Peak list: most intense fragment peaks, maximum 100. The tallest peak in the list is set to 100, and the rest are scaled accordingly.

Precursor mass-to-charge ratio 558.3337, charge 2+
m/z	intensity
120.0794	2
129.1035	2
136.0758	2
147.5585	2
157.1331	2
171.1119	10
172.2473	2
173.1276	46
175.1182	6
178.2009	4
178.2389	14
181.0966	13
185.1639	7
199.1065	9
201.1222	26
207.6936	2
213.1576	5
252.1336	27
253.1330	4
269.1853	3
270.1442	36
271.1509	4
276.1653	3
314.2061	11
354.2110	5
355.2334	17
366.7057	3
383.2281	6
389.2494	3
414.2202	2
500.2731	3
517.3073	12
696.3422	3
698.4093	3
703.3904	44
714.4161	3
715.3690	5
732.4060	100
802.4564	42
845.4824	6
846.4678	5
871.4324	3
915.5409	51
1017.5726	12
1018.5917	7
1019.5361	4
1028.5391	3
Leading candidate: TVIVWQLTR (0.99)
PTMs: none
Chemical formula: C52H86N14O13
Monoisotopic mass: 1114.6499 Da
Mass error: +2.7 ppm
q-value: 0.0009
Protein match: Uncharacterized protein (I4F81_001190, A0ACC3BLG3)
Residues: 39-47
Residues the ladder does not order: T1-V2
Fragment ions:
m/z 915.5409: y7
m/z 173.1276: a2
m/z 703.3904: y5
m/z 802.4564: y6
m/z 201.1222: b2
m/z 517.3073: y4
m/z 314.2061: b3
m/z 185.1639: internal-VI-CO
m/z 175.1182: y1
m/z 213.1576: internal-VI
m/z 389.2494: y3
m/z 276.1653: y2

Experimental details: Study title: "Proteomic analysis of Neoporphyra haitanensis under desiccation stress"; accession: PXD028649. Species sampled: Pyropia haitanensis. Conditions of this sample: material: thalli; treatment: hydrated (control). The sample was digested using trypsin. Note that the data were acquired on Orbitrap Fusion Lumos with HCD fragmentation.